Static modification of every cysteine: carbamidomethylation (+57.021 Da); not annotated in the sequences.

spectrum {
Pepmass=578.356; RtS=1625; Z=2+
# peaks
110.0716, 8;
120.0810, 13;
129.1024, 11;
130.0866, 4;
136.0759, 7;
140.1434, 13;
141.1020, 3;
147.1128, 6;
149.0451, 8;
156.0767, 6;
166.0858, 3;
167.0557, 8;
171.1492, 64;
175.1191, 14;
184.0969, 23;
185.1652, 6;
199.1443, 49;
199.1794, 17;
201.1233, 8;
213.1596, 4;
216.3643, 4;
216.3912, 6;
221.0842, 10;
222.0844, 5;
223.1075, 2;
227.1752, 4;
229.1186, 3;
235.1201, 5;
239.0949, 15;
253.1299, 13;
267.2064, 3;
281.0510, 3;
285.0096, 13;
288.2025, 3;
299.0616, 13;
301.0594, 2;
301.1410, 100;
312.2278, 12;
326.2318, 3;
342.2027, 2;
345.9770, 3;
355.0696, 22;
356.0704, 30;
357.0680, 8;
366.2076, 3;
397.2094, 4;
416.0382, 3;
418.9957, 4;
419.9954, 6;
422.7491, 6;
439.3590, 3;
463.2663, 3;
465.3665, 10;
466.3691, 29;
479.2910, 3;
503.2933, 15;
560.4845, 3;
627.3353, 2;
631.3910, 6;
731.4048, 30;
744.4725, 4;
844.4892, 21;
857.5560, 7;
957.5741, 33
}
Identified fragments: a2 171.15 | y1 175.12 | b2 199.14 | y2 288.20 | b3 312.23 | y5++ 366.21 | y6++ 422.75 | y7++ 479.29 | y4 503.29 | y5 731.40 | y6 844.49 | y7 957.57
Matches:
* VVLIK(succ)NTLR [almost certain]
PTMs: succinylation on K5
Elemental formula: C52H94N14O15
Calculated monoisotopic mass: 1154.7023 Da
Bonds covered: 6 of 8
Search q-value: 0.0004
Source protein: Oligodendrocyte-myelin glycoprotein (Omg, Q63912)
Residues: 138-146
Organism: Mus musculus
Neutral mass: 1154.697 Da

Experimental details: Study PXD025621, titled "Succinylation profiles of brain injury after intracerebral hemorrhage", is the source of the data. Sample source (organism): Mus musculus. Proteins were proteolysed with trypsin. Fragmentation was carried out by HCD, with Q Exactive HF as the instrument.